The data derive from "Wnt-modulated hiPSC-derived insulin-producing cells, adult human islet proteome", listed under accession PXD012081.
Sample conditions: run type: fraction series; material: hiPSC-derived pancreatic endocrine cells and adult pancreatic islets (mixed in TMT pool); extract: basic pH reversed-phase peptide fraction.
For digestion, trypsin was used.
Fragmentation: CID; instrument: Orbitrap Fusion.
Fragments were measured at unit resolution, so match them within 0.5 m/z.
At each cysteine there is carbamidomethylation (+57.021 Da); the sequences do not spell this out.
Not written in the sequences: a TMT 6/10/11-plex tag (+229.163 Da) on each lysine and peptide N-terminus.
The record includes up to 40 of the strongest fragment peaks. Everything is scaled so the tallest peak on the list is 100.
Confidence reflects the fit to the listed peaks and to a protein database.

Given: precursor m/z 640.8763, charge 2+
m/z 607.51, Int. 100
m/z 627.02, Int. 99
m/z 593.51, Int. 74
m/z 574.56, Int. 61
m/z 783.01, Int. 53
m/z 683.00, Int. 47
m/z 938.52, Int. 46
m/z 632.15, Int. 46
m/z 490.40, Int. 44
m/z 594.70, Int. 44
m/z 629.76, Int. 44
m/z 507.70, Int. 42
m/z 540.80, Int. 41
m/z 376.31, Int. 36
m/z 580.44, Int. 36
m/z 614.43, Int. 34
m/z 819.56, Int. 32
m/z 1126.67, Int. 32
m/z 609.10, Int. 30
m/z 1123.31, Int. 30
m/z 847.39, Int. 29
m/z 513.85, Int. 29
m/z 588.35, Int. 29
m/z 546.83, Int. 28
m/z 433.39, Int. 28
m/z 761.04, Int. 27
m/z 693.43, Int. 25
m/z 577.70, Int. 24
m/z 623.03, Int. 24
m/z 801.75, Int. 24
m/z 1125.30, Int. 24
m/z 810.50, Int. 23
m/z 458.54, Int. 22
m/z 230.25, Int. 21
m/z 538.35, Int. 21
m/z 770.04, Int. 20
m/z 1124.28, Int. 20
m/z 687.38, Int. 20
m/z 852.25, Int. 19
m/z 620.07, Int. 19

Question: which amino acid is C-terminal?
That is lysine (K).

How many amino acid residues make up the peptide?
It contains 7 residues.

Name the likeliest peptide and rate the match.
INMVSMK - firm, 99%

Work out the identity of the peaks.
[(938.52, "y6"), (632.15, "precursor-H2O²⁺"), (376.31, "y1"), (588.35, "b3"), (693.43, "y4"), (687.38, "b4")]

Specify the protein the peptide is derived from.
Pantothenate kinase 1 (PANK1, Q8TE04), residues 551 to 557.